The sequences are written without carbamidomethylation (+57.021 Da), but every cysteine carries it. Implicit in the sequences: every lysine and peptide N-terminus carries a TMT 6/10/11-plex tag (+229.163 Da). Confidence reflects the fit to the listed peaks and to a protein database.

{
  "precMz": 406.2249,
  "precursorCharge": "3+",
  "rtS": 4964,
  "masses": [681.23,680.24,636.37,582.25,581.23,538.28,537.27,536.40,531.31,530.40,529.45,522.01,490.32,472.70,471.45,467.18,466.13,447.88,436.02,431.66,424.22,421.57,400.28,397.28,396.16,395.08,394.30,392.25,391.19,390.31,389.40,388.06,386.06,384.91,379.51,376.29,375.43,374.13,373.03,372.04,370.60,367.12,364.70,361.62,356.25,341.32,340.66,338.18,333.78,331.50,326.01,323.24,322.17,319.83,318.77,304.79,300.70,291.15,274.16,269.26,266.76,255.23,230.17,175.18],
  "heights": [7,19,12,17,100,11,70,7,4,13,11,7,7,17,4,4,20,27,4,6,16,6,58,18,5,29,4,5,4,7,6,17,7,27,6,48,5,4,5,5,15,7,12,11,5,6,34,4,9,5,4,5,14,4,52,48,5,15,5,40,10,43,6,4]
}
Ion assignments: 338.18 [y2+], 395.08 [y3+], 466.13 [y4+], 581.23 [y5+], 291.15 [y5++], 680.24 [y6+], 340.66 [y6++], 397.28 [y7++], 424.22 [b2+], 537.27 [b3+], 269.26 [b3++], 636.37 [b4+], 318.77 [b4++], 376.29 [b5++], 400.28 [precursor-H2O+++], 467.18 [y4+ 13C], 538.28 [b3+ 13C], 582.25 [y5+ 13C], 681.23 [y6+ 13C]
Putative peptide: HGLVN[Deamidated]AGYR
ID confidence: near certain
Modifications: deamidation on N5
Elemental formula: C51[13C]4H86N15[15N]O15
Calculated monoisotopic mass: 1215.6563 Da
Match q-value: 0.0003
Source protein: Sarcosine dehydrogenase, mitochondrial (Sardh, Q64380)
Species: Rattus norvegicus
Neutral mass: 1215.653 Da

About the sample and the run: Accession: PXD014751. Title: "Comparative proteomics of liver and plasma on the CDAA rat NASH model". Origin (species): Rattus norvegicus. Proteolytic enzyme: trypsin. Measured on Orbitrap Fusion Lumos (CID). Fragment m/z values are accurate only to about 0.5.